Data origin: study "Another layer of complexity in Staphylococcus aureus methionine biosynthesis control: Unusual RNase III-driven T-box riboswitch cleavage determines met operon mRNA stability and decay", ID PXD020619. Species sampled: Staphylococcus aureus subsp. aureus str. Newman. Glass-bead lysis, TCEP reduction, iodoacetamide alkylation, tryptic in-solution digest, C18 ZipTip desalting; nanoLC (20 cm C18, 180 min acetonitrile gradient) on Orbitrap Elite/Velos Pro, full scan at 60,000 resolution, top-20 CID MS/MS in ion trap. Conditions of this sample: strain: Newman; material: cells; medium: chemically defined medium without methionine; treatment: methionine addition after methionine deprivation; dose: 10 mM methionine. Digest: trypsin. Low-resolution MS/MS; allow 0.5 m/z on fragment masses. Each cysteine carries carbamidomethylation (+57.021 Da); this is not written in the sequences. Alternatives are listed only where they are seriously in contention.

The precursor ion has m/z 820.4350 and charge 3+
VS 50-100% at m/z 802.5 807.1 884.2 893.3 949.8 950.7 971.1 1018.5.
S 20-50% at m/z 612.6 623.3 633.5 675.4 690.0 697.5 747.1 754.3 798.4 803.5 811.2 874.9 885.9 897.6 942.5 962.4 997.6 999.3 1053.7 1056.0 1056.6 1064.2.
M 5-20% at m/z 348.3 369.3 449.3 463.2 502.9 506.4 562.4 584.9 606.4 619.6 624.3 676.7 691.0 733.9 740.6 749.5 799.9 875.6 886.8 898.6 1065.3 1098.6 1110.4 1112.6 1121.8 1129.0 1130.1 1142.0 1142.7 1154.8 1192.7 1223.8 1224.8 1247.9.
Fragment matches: 348.3 [y2]; 463.2 [y3]; 562.4 [y4]; 675.4 [y5]; 875.6 [y7]; 962.4 [y8]; 997.6 [b9]; 749.5 [b14^2]; 893.3 [b17^2]; 949.8 [b18^2]; 999.3 [b19^2]; 1056.6 [b20^2]; 740.6 [b14-18^2]; 884.2 [b17-18^2]
Suggested sequence: QLVDEIAEVLSNSVSTVIVDYR(+10.01) [0.90]
Mods: a heavy SILAC label on R22; Molecular formula: C101[13C]6H177N23[15N]4O38; Precursor mass error: +0.0 ppm; Matched intensity: 28%; Bonds covered: 7 of 21; From protein: Large ribosomal subunit protein uL10 (rplJ, A6QEJ1); Stretches of unproven order: Q1-V9, L10-V14, T16-V17, Y21-R22